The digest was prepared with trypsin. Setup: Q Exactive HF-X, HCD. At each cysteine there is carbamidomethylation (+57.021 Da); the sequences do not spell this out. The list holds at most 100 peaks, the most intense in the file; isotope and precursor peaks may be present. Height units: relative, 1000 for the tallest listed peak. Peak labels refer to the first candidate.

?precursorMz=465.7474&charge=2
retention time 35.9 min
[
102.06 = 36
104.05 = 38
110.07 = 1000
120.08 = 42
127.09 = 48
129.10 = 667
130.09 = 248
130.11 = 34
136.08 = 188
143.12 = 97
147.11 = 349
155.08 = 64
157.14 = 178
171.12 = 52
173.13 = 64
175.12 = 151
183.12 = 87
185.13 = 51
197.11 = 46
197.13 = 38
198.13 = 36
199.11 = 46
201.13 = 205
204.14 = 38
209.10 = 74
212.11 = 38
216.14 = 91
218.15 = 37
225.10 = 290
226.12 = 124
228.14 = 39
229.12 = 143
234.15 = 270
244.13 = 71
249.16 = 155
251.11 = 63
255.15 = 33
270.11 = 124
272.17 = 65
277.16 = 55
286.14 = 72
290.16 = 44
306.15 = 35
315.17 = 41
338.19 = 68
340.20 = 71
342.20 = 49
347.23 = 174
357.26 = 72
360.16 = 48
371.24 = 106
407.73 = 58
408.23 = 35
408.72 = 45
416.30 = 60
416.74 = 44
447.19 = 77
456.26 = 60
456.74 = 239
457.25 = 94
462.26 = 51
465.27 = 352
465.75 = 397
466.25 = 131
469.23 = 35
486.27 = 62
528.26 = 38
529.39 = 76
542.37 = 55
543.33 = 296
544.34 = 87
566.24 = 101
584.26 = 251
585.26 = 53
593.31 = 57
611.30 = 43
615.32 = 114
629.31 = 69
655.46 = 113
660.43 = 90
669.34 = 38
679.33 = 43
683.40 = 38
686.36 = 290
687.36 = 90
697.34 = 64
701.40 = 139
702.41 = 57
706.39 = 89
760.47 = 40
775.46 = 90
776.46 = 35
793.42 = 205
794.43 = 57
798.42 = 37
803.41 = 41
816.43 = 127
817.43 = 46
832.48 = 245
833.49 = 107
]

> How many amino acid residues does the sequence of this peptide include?
Residue count: 8.

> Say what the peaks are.
110.07 Imm-H
129.10 y1-H2O
465.75 parent^2
147.11 y1
225.10 b2
234.15 y2
584.26 b5
130.09 y1-NH3
456.74 parent-H2O^2
793.42 y7
347.23 y3
466.25 parent^2+i
566.24 b5-H2O
216.14 y2-H2O
706.39 y6
447.19 int. SIMD
338.19 b3
697.34 b6
593.31 y5
794.43 y7+i
585.26 b5+i
462.26 y4
360.16 int. IMD
197.11 a2
679.33 b6-H2O
669.34 a6
104.05 Imm-M
469.23 b4
130.11 y1-H2O+i

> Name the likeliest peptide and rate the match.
{"HSIMDLSK": 0.99}

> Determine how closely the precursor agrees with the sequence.
+17.4 ppm, based on a calculated m/z of 465.7393.

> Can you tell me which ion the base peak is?
m/z 110.07 is identified as Imm-H, representing the immonium ion of histidine.